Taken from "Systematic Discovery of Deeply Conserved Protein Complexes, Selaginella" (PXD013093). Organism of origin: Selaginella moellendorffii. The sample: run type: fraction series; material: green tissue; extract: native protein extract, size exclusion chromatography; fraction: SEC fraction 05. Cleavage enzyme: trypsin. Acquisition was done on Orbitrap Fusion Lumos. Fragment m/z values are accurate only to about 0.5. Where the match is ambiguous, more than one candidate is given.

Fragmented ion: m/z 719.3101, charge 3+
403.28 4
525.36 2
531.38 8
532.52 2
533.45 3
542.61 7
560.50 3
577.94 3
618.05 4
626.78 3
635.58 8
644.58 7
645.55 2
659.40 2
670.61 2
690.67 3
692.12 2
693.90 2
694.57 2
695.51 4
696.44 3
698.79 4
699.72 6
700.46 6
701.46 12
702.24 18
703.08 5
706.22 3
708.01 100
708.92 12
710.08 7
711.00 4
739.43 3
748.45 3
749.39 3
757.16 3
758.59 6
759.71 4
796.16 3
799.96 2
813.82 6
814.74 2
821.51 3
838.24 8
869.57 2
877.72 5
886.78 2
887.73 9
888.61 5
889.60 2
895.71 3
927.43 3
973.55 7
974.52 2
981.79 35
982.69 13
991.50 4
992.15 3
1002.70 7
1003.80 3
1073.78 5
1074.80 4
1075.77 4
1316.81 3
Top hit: GHGDDNKDEDADENLQVER, 0.99
Modifications: none; Chemical formula: C84H130N28O39; Calculated monoisotopic mass: 2154.9050 Da; Share of listed intensity explained: 56%; Bonds covered: 10 of 18; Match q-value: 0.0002
Annotated peaks:
* 403.28 = y3
* 531.38 = y4
* 644.58 = y5
* 758.59 = y6
* 887.73 = y7
* 1002.70 = y8
* 1073.78 = y9
* 838.24 = y14^2
* 895.71 = y15^2
* 981.79 = y17^2
* 577.94 = b11^2
* 635.58 = b12^2
* 757.16 = b14^2
* 877.72 = b16^2
* 708.01 = y12-18^2
* 821.51 = b8-18
* 532.52 = y4 isotope
* 645.55 = y5 isotope
* 759.71 = y6 isotope
* 888.61 = y7 isotope
* 1003.80 = y8 isotope
* 1074.80 = y9 isotope